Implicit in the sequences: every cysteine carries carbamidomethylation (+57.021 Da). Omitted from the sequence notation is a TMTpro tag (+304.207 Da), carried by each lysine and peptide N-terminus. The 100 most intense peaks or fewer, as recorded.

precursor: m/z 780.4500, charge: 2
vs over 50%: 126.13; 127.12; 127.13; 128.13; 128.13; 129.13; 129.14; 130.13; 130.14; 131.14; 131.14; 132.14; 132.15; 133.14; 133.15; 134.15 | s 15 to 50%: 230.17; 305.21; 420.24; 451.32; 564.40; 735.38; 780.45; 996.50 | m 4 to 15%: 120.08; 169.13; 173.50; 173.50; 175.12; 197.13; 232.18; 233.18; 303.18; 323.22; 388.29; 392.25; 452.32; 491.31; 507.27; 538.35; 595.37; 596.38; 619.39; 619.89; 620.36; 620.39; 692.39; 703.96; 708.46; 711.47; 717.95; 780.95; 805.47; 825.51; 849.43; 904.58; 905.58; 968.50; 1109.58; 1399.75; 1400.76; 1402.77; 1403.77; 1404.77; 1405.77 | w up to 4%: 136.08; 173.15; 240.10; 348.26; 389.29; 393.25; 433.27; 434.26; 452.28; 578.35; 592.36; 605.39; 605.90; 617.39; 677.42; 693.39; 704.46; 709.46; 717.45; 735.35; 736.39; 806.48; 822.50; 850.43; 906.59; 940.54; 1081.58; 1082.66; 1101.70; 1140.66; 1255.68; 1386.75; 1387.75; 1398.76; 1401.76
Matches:
* DSLDNFIK (prob. 99%)
Mods: only the fixed ones; Theoretical neutral mass: 1558.8852 Da; Precursor mass error: +0.2 ppm; Matched intensity: 83%; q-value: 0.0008
Marked peaks: {"120.08": "immonium F", "126.13": "reporter", "127.12": "reporter", "127.13": "reporter", "128.13": "reporter", "128.13": "reporter", "129.13": "reporter", "129.14": "reporter", "130.13": "reporter", "130.14": "reporter", "131.14": "reporter", "131.14": "reporter", "132.14": "reporter", "132.15": "reporter", "133.14": "reporter", "133.15": "reporter", "134.15": "reporter", "305.21": "cleaved tag", "392.25": "a_1", "393.25": "a_1 isotope", "420.24": "b_1", "451.32": "y_1", "452.32": "y_1 isotope", "507.27": "b_2", "564.40": "y_2", "592.36": "a_3", "620.36": "b_3", "711.47": "y_3", "735.38": "b_4", "736.39": "b_4 isotope", "780.45": "prec 2+", "780.95": "prec 2+ isotope", "825.51": "y_4", "849.43": "b_5", "850.43": "b_5 isotope", "940.54": "y_5", "968.50": "a_6", "996.50": "b_6", "1081.58": "a_7", "1109.58": "b_7", "1140.66": "y_7"}
Likely interfering peptide: SVSNLKPVPVIGSK (3+), giving b_2 491.31, y_2 538.35, b_3 578.35, y_3 595.37, b_4 692.39, y_4 708.46, b_5 805.47, y_6 904.58

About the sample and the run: Species: Rattus norvegicus. Experimental condition: material: whole brain. Digested with trypsin. Instrument and fragmentation method: Orbitrap Fusion, HCD.